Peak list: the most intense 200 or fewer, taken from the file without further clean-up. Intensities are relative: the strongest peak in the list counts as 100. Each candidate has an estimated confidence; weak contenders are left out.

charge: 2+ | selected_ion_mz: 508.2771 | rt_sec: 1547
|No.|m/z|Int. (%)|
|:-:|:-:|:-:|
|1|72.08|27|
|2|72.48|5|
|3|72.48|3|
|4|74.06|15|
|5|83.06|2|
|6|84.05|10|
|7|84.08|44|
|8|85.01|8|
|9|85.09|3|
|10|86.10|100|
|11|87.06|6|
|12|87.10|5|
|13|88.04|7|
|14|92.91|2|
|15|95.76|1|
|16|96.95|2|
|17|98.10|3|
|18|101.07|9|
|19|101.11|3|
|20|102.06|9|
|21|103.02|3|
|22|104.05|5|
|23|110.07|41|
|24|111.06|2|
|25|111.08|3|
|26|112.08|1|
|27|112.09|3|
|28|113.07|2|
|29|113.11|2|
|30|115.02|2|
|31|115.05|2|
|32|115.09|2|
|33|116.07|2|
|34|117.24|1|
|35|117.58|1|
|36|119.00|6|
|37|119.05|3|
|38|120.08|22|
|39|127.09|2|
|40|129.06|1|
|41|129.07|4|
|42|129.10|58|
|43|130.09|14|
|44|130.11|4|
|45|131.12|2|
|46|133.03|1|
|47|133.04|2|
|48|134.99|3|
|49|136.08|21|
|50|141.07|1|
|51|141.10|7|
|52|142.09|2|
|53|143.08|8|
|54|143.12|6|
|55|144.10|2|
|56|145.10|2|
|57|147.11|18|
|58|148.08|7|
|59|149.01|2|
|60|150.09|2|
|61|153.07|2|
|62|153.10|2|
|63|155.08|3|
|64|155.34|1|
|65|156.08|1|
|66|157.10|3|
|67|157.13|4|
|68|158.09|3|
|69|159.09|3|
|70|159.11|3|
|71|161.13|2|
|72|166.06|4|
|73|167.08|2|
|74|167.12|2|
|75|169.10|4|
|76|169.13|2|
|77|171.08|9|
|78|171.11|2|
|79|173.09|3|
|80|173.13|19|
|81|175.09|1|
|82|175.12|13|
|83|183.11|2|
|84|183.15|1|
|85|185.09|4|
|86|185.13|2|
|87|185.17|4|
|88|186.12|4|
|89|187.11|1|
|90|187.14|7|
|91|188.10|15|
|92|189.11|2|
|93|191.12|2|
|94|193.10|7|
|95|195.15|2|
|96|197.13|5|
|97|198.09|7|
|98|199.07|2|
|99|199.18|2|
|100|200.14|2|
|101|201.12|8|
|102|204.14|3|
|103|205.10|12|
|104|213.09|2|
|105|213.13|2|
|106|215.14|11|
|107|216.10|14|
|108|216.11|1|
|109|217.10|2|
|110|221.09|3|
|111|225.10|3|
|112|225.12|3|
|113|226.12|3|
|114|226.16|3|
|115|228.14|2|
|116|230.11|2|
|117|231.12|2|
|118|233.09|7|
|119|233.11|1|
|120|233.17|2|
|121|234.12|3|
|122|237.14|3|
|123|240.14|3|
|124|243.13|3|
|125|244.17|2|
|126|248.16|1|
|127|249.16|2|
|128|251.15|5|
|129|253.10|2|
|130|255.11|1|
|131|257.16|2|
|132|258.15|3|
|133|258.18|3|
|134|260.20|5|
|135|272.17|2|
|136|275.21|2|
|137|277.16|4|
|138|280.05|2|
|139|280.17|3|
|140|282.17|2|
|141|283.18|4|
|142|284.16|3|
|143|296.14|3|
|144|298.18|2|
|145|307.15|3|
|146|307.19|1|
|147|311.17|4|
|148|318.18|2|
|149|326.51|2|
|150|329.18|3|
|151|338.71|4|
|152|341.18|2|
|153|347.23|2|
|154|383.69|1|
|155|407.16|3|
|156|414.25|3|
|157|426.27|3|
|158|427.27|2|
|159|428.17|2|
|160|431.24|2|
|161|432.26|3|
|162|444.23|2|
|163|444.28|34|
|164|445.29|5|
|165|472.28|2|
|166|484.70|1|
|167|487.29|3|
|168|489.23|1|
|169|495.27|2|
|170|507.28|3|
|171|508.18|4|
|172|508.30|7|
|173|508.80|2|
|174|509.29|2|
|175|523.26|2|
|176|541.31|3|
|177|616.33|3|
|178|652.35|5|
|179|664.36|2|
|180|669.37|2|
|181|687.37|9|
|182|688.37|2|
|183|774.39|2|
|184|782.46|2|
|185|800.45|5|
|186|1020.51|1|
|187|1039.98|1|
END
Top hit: NTLAGDPSIK
Est. probability: 0.99
Elemental formula: C43H74N12O16
Calculated monoisotopic mass: 1014.5346 Da
Error: +5.0 ppm
Matched intensity: 40%
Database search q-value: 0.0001
Residues whose order the peaks leave open: N1-T2, G5-D6
Fragment ions: imm. T (74.06); imm. K-NH3 (84.08); imm. K-NH3 isotope (85.09); imm. L/I (86.10); a1 (87.06); imm. L/I isotope (87.10); imm. D (88.04); imm. K (101.11); y1-H2O (129.10); y1-NH3 (130.09); y1-H2O isotope (130.11); y1 (147.11); a2 (188.10); a2 isotope (189.11); b2-H2O (198.09); b2-NH3 (199.07); b2 (216.10); b2 isotope (217.10); y2 (260.20); int. PSI-H2O (280.17); int. PSI (298.18); b3-H2O (311.17); b3 (329.18); y3 (347.23); y4-H2O (426.27); y4-H2O isotope (427.27); y4 (444.28); y4 isotope (445.29); y6 (616.33); y7 (687.37); y7 isotope (688.37); y8 (800.45)

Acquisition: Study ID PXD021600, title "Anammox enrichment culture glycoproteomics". The study's record names Candidatus Kuenenia stuttgartensis and Candidatus Brocadia sapporoensis. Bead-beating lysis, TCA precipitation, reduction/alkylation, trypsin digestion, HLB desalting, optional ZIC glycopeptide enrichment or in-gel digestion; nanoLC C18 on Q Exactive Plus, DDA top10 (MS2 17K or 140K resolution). The sample: material: enrichment culture biomass. Enzyme used for proteolysis: trypsin. Fragmentation | HCD.